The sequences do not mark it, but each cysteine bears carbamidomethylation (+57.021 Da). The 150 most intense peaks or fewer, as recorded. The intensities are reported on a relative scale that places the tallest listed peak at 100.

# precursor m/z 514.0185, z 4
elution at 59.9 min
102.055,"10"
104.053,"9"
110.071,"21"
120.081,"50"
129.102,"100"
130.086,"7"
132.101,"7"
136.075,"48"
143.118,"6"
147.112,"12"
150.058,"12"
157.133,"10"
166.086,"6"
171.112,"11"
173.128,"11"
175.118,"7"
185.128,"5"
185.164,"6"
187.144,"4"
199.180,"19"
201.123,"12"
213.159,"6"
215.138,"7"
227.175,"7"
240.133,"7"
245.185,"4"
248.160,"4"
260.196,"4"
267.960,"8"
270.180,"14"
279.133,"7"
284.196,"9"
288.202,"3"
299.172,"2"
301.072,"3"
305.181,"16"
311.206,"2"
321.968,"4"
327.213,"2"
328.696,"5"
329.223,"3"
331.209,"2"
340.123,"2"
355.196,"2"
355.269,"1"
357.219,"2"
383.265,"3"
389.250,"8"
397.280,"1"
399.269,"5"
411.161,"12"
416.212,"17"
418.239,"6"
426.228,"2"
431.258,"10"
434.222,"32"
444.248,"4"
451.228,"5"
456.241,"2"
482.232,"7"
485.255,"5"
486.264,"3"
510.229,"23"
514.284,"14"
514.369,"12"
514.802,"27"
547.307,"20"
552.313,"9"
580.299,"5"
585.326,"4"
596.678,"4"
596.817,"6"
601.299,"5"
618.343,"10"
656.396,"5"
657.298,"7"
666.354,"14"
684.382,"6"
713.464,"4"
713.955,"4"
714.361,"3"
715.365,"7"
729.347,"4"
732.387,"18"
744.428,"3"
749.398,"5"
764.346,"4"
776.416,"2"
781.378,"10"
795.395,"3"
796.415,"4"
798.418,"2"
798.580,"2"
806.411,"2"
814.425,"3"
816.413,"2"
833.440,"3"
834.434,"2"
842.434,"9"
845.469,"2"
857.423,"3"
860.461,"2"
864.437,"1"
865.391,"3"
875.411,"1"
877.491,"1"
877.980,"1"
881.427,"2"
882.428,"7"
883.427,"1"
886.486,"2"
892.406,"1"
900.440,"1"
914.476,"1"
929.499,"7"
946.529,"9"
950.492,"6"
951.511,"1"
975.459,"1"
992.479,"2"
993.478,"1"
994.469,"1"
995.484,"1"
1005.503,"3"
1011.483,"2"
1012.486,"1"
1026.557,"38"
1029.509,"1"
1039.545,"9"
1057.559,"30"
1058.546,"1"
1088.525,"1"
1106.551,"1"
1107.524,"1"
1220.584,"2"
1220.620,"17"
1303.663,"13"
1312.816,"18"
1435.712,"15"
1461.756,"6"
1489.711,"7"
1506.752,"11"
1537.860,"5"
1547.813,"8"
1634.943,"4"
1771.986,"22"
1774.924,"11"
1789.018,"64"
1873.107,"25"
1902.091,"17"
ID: SKIDSRLEQYTNAIEGTK
Assignment confidence: very strong
Chemical formula: C87H145N25O32 | Bond coverage: 11 of 17 | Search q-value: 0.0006 | Protein match: Caldesmon 1 (Cald1, E9QA15) | Residues: 648-665 | Organism: Mus musculus | Measured neutral mass: 2052.045 Da
Fragment annotation: 102.055 -> E immonium, 129.102 -> y1-H2O, 130.086 -> y1-NH3, 136.075 -> Y immonium, 147.112 -> y1, 248.160 -> y2, 299.172 -> internal-NAI, 305.181 -> y3, 311.206 -> b3-H2O, 416.212 -> y4-H2O, 426.228 -> b4-H2O, 434.222 -> y4, 444.248 -> b4, 486.264 -> internal-SRLE, 547.307 -> y5, 618.343 -> y6, 715.365 -> y7-NH3, 732.387 -> y7, 816.413 -> y8-NH3, 833.440 -> y8, 929.499 -> b8, 1039.545 -> b9-H2O, 1057.559 -> b9, 1106.551 -> y10-H2O, 1107.524 -> y10-NH3, 1220.620 -> b10, 1303.663 -> b11-H2O, 1435.712 -> b12, 1489.711 -> b13-NH3, 1506.752 -> b13
Probable co-eluting peptide: HSDAVFTDNYTRL, 3+, precursor 513.58. Ions: 132.101 -> y1, 288.202 -> y2, 340.123 -> b3, 389.250 -> y3, 411.161 -> b4, 510.229 -> b5, 552.313 -> y4, 657.298 -> b6, 666.354 -> y5, 781.378 -> y6, 882.428 -> y7

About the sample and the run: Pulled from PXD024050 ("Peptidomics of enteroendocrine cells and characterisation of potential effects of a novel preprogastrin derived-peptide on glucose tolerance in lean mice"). The sample analysed here came from Mus musculus. These peptides were analyzed without prior protease digestion. What were the spectra measured on? Q Exactive.